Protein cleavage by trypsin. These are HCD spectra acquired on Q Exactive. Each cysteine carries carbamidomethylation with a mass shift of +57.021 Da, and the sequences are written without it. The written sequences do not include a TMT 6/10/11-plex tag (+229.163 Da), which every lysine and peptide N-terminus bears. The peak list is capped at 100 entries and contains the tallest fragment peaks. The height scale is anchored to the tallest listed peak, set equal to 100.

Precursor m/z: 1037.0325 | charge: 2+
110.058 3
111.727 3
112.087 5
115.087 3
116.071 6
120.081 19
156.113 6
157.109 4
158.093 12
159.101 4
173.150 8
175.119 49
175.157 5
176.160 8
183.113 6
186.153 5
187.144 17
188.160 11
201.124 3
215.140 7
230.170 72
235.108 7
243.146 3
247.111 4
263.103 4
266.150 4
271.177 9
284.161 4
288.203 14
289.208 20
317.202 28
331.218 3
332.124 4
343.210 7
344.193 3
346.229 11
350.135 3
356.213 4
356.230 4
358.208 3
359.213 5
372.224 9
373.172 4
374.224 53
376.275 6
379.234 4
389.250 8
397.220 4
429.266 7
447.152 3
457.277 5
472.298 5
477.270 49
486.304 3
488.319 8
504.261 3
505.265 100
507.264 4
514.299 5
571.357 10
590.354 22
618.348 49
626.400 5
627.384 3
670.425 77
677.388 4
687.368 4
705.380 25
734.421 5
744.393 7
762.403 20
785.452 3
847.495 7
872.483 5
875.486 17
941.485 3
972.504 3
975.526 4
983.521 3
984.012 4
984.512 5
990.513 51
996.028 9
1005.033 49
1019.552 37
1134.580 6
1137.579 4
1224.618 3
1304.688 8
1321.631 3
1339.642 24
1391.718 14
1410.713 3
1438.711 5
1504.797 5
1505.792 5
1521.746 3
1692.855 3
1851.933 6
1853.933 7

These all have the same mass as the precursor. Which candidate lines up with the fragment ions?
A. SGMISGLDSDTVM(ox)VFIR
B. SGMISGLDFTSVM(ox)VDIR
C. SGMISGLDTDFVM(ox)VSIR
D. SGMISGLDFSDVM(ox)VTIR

D

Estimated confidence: 0.99
Identified fragments:
- b3, 505.265
- y6-CH4SO, 670.425
- whole tag, 230.170
- b2, 374.224
- b8, 990.513
- b4, 618.348
- a3, 477.270
- prec-CH4SO(2+), 1005.033
- y1, 175.119
- y9-CH4SO, 1019.552
- b1, 317.202
- b5, 705.380
- b11, 1339.642
- a4, 590.354
- b6, 762.403
- a1, 289.208
- imm. F, 120.081
- b7, 875.486
- TI-CO internal, 187.144
- y13-CH4SO, 1391.718
- y2, 288.203
- y1-NH3, 158.093
- a2, 346.229
- y5-CH4SO, 571.357
- y2-NH3, 271.177
- y3-NH3, 372.224
- y3, 389.250
- y12-CH4SO, 1304.688
- y4, 488.319
- TI internal, 215.140
- a7, 847.495
- FS internal, 235.108
- b6-H2O, 744.393
- y10-CH4SO, 1134.580
- IS-H2O internal, 183.113
- y8-CH4SO, 872.483
- y6, 734.421
- y14-CH4SO isotope, 1505.792
- imm. R-NH3, 112.087
- y14-CH4SO, 1504.797
- b12, 1438.711
- b9, 1137.579
- DF internal, 263.103
- a5, 677.388
- y1-H2O, 157.109
- b5-H2O, 687.368
- VM(ox) internal, 247.111
- b2-H2O, 356.213
- DFS-H2O internal, 332.124
- SGLD internal, 373.172
- a12, 1410.713
- b13-CH4SO, 1521.746
- y7-CH4SO, 785.452
- b11-H2O, 1321.631
- IS internal, 201.124
- b10, 1224.618
- y16-CH4SO, 1692.855
- DFS internal, 350.135
- b8-H2O, 972.504